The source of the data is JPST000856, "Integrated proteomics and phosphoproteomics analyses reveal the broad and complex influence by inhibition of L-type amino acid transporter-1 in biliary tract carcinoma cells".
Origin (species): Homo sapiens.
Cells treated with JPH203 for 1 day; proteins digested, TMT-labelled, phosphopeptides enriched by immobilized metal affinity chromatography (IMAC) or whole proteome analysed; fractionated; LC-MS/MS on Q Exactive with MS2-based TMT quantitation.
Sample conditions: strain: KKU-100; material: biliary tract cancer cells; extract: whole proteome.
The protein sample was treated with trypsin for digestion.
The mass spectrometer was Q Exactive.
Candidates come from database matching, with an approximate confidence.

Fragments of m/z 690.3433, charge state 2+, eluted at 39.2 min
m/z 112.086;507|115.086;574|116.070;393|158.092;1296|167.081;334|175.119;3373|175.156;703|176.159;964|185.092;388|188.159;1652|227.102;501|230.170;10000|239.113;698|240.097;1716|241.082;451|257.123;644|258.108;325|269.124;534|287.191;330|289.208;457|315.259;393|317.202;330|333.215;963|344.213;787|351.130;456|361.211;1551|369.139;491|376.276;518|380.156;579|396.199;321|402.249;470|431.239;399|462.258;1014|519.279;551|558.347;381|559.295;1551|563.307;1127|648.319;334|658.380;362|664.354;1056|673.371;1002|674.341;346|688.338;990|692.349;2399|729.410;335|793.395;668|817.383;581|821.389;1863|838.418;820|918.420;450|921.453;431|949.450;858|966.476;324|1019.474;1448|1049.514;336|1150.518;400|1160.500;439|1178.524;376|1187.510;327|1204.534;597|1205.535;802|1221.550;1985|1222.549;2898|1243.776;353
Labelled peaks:
ion	m/z
immonium R-NH3	112.086
y1-NH3+	158.092
y1+	175.119
whole tag	230.170
a1+	333.215
b1+	361.211
y3+	431.239
b2+	462.258
y4+	559.295
b3+	563.307
a4+	664.354
b4-H2O+	674.341
y5+	688.338
b4+	692.349
a5+	793.395
y6+	817.383
b5+	821.389
y7+	918.420
a6+	921.453
b6+	949.450
y8+	1019.474
Putative peptide: [TMT6plex]-MTTEEQQQR
Match probability: 0.99
Mods: a TMT 6/10/11-plex tag on the N-terminus | Formula: C52[13C]4H95N16[15N]O21S | Calculated monoisotopic mass: 1378.6714 Da | Matched intensity: 54% | Protein match: Interferon regulatory factor 2-binding protein 1 (IRF2BP1, Q8IU81) | Protein positions: 395-403 | Order taken from the database: none